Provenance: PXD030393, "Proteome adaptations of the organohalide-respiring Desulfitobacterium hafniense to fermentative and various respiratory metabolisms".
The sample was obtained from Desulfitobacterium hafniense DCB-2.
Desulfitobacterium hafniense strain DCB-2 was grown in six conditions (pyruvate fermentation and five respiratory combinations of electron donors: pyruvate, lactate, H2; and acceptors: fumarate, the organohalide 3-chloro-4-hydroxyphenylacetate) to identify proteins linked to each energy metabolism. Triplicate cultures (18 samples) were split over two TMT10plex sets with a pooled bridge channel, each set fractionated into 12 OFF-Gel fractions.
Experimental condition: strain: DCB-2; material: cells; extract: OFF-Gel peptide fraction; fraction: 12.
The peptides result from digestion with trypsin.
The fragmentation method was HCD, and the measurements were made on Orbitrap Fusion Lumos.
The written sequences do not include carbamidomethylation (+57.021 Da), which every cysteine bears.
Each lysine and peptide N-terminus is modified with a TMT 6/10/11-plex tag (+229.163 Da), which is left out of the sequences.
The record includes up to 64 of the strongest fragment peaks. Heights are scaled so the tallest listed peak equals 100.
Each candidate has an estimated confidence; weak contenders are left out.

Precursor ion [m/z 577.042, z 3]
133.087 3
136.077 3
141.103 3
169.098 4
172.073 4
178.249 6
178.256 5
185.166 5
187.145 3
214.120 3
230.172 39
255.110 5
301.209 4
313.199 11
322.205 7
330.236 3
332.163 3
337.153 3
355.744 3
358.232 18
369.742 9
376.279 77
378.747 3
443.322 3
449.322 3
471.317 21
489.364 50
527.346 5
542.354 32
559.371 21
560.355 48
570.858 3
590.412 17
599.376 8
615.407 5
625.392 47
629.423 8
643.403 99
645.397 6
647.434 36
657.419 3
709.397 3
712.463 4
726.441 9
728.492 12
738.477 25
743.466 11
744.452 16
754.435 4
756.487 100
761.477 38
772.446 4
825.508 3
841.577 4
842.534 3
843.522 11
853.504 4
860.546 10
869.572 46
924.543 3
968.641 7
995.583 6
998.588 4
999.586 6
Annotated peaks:
376.279 y1 +K
489.364 y2 +L
590.412 y3 +T
647.434 y4 +G
761.477 y5 +N
860.546 y6 +V
358.232 b1 +Q
471.317 b2 +L
542.354 b3 +A
643.403 b4 +T
756.487 b5 +L
869.572 b6 +L
968.641 b7 +V
629.423 y4-H2O
743.466 y5-H2O
744.452 y5-NH3
842.534 y6-H2O
843.522 y6-NH3
625.392 b4-H2O
738.477 b5-H2O
330.236 a1
443.322 a2
615.407 a4
728.492 a5
841.577 a6
172.073 int(NG)
214.120 int(VN)
230.172 tag ion
Best hit: QLATLLVNGTLK, probability 0.99
Molecular formula: C73[13C]8H143N17[15N]2O21 | Monoisotopic mass: 1728.0915 Da | Explained intensity: 77% | Bonds covered: 11 of 11 | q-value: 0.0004 | Protein match: 16S rRNA (cytosine(967)-C(5))-methyltransferase (Dhaf_3851, B8FS79) | Protein positions: 42-53 | Residues the ladder does not order: none